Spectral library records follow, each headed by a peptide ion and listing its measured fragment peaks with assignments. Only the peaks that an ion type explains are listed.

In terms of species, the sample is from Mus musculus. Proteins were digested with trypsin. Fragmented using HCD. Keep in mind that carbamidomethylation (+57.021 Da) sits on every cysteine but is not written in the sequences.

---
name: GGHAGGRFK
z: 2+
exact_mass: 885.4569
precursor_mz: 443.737
mass_to_charge: [110.072, 112.087, 129.103, 130.087, 147.113, 167.093, 181.109, 195.088, 209.104, 224.114, 234.099, 252.109, 271.152, 294.181, 295.152, 323.147, 342.188, 362.170, 386.715, 507.304, 547.298, 564.326, 618.336, 635.363]
rel_int: [9999, 392, 2785, 871, 1169, 280, 737, 668, 1156, 1156, 2585, 4448, 537, 423, 534, 734, 712, 379, 1293, 314, 998, 4497, 1131, 5942]
ion: ["imm. H", "imm. R-NH3", "y1-H2O", "y1-NH3", "y1", "int GH-CO", "int HA-CO", "int GH", "int HA", "a3", "b3-H2O", "b3", "int GGR", "y2", "a4", "b4", "int AGGR", "b8-NH3++", "y7++", "y4", "y5-NH3", "y5", "y6-NH3", "y6"]
Confidence in the match: 0.99

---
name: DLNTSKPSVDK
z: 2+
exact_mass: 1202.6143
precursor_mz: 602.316
mass_to_charge: [129.103, 130.087, 147.113, 167.082, 185.092, 188.103, 198.088, 198.124, 201.124, 216.098, 216.135, 228.135, 229.119, 244.130, 245.114, 262.140, 266.150, 284.161, 343.161, 361.209, 399.188, 412.256, 426.199, 431.238, 444.211, 448.240, 479.256, 488.260, 527.283, 545.294, 673.389, 760.421, 861.468, 958.485, 975.510]
rel_int: [3591, 1589, 2102, 338, 558, 535, 471, 262, 9999, 1091, 881, 365, 1650, 284, 244, 1620, 403, 480, 529, 457, 1566, 255, 203, 324, 190, 395, 291, 524, 728, 5039, 568, 1233, 1110, 294, 840]
ion: ["y1-H2O", "y1-NH3", "y1", "int PS-H2O", "int PS", "int NT-CO", "int NT-H2O", "int SK-H2O", "a2", "int NT", "int SK", "int LN", "b2", "y2-H2O", "y2-NH3", "y2", "int PSV-H2O", "int PSV", "b3", "y3", "int PSVD", "int KPSV", "b4-H2O", "y8++", "b4", "y4", "y9-H2O++", "y9++", "y5-H2O", "y5", "y6", "y7", "y8", "y9-NH3", "y9"]
Confidence in the match: 0.99

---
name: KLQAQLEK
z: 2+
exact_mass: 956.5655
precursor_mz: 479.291
mass_to_charge: [101.071, 101.108, 102.055, 129.102, 130.086, 147.113, 200.103, 212.140, 214.192, 224.176, 225.124, 225.160, 242.150, 242.186, 243.134, 258.145, 276.156, 313.187, 328.162, 352.235, 353.218, 370.245, 371.193, 389.240, 441.246, 441.282, 470.777, 499.288, 500.271, 517.299, 552.315, 569.341, 588.336, 654.431, 665.400, 682.425, 698.384, 699.368, 716.395, 811.469, 829.479]
rel_int: [1053, 604, 867, 9999, 2424, 2863, 1423, 440, 282, 649, 267, 356, 1442, 395, 380, 1710, 978, 973, 1279, 395, 513, 373, 391, 1209, 771, 524, 284, 311, 479, 390, 535, 633, 1355, 253, 259, 439, 645, 1326, 1442, 240, 1839]
ion: ["imm. Q", "a1", "imm. E", "y1-H2O", "y1-NH3", "y1", "int QA", "b4-H2O++", "a2", "b2-H2O", "int LE-H2O", "b2-NH3", "int LQ", "b2", "int LE", "y2-H2O", "y2", "int LQA", "int QAQ", "b3-H2O", "b3-NH3", "b3", "int QLE", "y3", "int LQAQ", "b4", "precursor-NH3++", "y4-H2O", "y4-NH3", "y4", "b5-NH3", "b5", "y5", "a6", "b6-NH3", "b6", "y6-H2O", "y6-NH3", "y6", "b7", "y7"]
Confidence in the match: 0.99

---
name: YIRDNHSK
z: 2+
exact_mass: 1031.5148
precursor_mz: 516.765
mass_to_charge: [101.108, 110.072, 112.087, 129.102, 130.086, 136.076, 147.113, 216.135, 225.099, 234.145, 249.160, 252.109, 277.155, 391.683, 400.196, 433.256, 434.707, 435.199, 443.712, 485.247, 507.758, 508.248, 548.283, 634.332, 662.326, 771.390, 782.361, 799.384, 868.404, 869.457]
rel_int: [431, 4321, 687, 9999, 3779, 3908, 4699, 1269, 526, 3117, 2311, 484, 431, 813, 1584, 548, 370, 1120, 1379, 460, 1127, 813, 1628, 767, 3330, 2861, 638, 1667, 388, 599]
ion: ["imm. K", "imm. H", "imm. R-NH3", "y1-H2O", "y1-NH3", "imm. Y", "y1", "y2-H2O", "int HS", "y2", "a2", "int NH", "b2", "b6-NH3++", "b6++", "b3", "b7-H2O++", "b7-NH3++", "b7++", "y4", "precursor-H2O++", "precursor-NH3++", "b4", "a5", "b5", "a6", "b6-NH3", "b6", "b7-H2O", "y7"]
Confidence in the match: 0.99